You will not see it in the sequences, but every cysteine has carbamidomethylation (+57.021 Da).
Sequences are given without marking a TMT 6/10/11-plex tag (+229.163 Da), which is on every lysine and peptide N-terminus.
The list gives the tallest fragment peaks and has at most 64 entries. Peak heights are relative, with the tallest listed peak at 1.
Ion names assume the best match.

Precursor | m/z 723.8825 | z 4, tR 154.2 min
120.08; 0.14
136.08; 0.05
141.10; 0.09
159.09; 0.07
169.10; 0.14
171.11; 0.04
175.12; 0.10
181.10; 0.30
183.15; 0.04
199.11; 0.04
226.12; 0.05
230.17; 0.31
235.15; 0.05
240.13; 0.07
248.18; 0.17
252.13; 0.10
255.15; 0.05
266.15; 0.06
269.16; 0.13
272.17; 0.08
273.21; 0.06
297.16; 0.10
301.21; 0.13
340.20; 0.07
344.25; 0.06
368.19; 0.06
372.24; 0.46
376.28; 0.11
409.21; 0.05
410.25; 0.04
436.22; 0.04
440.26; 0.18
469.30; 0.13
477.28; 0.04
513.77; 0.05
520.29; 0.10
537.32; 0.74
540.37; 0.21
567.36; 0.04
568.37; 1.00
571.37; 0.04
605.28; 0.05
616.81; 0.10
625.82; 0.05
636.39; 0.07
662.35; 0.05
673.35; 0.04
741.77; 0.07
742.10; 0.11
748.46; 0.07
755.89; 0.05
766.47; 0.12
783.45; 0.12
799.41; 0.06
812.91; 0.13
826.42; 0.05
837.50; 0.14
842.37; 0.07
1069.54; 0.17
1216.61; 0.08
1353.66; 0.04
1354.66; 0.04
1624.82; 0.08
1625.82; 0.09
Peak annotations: 175.12: y1, 272.17: y2, 440.26: y4, 537.32: y5, 269.16: y5 2+, 636.39: y6, 783.45: y7, 1069.54: y10, 1216.61: y11, 301.21: b1, 372.24: b2, 469.30: b3, 568.37: b4, 766.47: b6, 837.50: b7, 255.15: y2-NH3, 520.29: y5-NH3, 1624.82: y15-CH4SO, 748.46: b6-H2O, 273.21: a1, 344.25: a2, 540.37: a4, 141.10: internal-AP-CO, 169.10: internal-AP, 171.11: internal-PT-CO, 181.10: internal-PT-H2O, 199.11: internal-PT, 226.12: internal-GAP, 240.13: internal-APA, 266.15: internal-PPA, 297.16: internal-PAAG, 368.19: internal-PAAGA, 120.08: immonium F, 230.17: intact tag, 1625.82: y15-CH4SO iso1
Match: AAPVPTAPAAGAPLM[Oxidation]DFGNDFVPPAPR (confidence 0.65); or AAPVPTAP[Oxidation]AAGAPLMDFGNDFVPPAPR (confidence 0.10); or AAPVPTAPAAGAP[Oxidation]LMDFGNDFVPPAPR (confidence 0.10)
Protein: Reticulon-4 (RTN4, Q9NQC3) | Residues: 65-91 | Taxon: Homo sapiens

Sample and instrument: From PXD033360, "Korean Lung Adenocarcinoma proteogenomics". Sample organism: Homo sapiens. Sample details: material: lung tissue; clinical group: never-smoker lung adenocarcinoma without EGFR or ALK alteration; extract: tryptic peptides, high-pH reversed-phase fraction, global proteome; fraction: 19. Protease: trypsin. MS instrument: Q Exactive | fragmentation: HCD.